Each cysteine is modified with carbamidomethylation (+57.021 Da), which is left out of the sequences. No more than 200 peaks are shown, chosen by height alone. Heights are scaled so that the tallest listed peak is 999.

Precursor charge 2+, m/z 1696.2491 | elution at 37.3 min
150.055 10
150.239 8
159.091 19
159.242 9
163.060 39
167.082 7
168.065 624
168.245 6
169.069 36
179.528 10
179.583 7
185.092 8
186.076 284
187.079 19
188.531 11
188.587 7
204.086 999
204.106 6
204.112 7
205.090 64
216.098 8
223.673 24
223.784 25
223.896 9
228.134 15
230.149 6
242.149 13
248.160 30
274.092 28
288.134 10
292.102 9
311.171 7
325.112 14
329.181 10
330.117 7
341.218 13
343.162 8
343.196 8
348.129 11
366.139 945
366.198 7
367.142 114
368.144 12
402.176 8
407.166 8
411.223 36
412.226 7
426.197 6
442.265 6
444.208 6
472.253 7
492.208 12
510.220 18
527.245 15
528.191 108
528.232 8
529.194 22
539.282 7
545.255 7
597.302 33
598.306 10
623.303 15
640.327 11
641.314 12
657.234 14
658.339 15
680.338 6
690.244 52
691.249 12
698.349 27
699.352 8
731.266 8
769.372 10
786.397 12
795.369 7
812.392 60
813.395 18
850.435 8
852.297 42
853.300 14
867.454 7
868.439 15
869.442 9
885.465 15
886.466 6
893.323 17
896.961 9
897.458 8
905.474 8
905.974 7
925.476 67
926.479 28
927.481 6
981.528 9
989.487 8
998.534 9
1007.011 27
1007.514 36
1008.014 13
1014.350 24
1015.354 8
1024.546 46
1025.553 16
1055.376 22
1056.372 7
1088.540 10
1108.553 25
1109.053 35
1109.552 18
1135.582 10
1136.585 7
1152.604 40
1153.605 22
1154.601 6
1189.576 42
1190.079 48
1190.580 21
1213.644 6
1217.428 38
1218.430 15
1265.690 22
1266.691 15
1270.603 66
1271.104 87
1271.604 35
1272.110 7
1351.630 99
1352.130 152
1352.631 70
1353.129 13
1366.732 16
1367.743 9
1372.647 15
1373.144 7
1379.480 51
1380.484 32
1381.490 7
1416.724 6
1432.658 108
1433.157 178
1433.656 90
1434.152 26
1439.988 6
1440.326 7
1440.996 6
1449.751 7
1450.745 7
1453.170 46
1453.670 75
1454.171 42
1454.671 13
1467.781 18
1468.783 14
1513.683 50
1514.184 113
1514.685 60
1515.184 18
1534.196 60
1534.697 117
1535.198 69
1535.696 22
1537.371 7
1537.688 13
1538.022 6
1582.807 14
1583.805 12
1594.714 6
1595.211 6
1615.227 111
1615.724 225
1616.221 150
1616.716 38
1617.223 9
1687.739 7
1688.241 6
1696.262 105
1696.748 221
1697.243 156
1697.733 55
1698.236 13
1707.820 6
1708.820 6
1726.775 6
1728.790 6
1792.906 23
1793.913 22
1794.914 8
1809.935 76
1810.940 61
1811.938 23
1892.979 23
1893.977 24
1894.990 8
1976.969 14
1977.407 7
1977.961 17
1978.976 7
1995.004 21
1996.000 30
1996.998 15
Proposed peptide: LN(+1581.56)DTTLQVLNTWYTK - probable, 90%
Mods: an N-glycan of composition HexNAc3Hex6 on N2; Explained intensity: 60%; Backbone bonds with an ion: 12 of 14; Measured neutral mass: 3390.484 Da; Residues whose order the peaks leave open: L1-N2, T14-K15
Assigned peaks: imm. W = 159.091, HexNAc-2H2O = 168.065, HexNAc-2H2O isotope = 169.069, HexNAc-H2O = 186.076, HexNAc-H2O isotope = 187.079, HexNAc = 204.086, HexNAc isotope = 205.090, internal NT = 216.098, b2 = 228.134, y2-H2O = 230.149, internal LQ = 242.149, y2 = 248.160, internal TW = 288.134, internal LNT-H2O = 311.171, internal LNT = 329.181, internal LQV = 341.218, internal TLQ = 343.196, HexHexNAc = 366.139, HexHexNAc isotope = 367.142, HexHexNAc 2nd isotope = 368.144, internal NTW = 402.176, y3 = 411.223, y3 isotope = 412.226, internal TLQV = 442.265, b5-H2O = 527.245, Hex2HexNAc = 528.191, Hex2HexNAc isotope = 529.194, y4 = 597.302, y4 isotope = 598.306, b6-H2O = 640.327, b6-NH3 = 641.314, b6 = 658.339, y5 = 698.349, y5 isotope = 699.352, b7 = 786.397, y6 = 812.392, y6 isotope = 813.395, b8-NH3 = 868.439, b8-NH3 isotope = 869.442, b8 = 885.465, b8 isotope = 886.466, y7 = 925.476, y7 isotope = 926.479, y7 2nd isotope = 927.481, Y1^2+ = 1007.011, Y1^2+ isotope = 1007.514, Y1^2+ 2nd isotope = 1008.014, y8 = 1024.546, y8 isotope = 1025.553, Y2^2+ = 1108.553, Y2^2+ isotope = 1109.053, Y2^2+ 2nd isotope = 1109.552, y9-NH3 = 1135.582, y9-NH3 isotope = 1136.585, y9 = 1152.604, y9 isotope = 1153.605, y9 2nd isotope = 1154.601, Y3^2+ = 1189.576, Y3^2+ isotope = 1190.079, Y3^2+ 2nd isotope = 1190.580, y10 = 1265.690, y10 isotope = 1266.691, Y4^2+ = 1270.603, Y4^2+ isotope = 1271.104, Y4^2+ 2nd isotope = 1271.604, Y4^2+ 3rd isotope = 1272.110, Y5^2+ = 1351.630, Y5^2+ isotope = 1352.130, Y5^2+ 2nd isotope = 1352.631, Y5^2+ 3rd isotope = 1353.129, y11 = 1366.732, y11 isotope = 1367.743, y12 = 1467.781, y12 isotope = 1468.783, y13 = 1582.807, y13 isotope = 1583.805, Y0 = 1809.935, Y0 isotope = 1810.940, Y0 2nd isotope = 1811.938

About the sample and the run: Tissue samples come in paired C and N pieces from nine donors (G2–G10), possibly cancer and adjacent normal tissue. Plasma and RB samples were processed in triplicate with additional pretreatment variants (SMSC, RPR). Proteins were cut into peptides with trypsin. How were the ions fragmented? By HCD.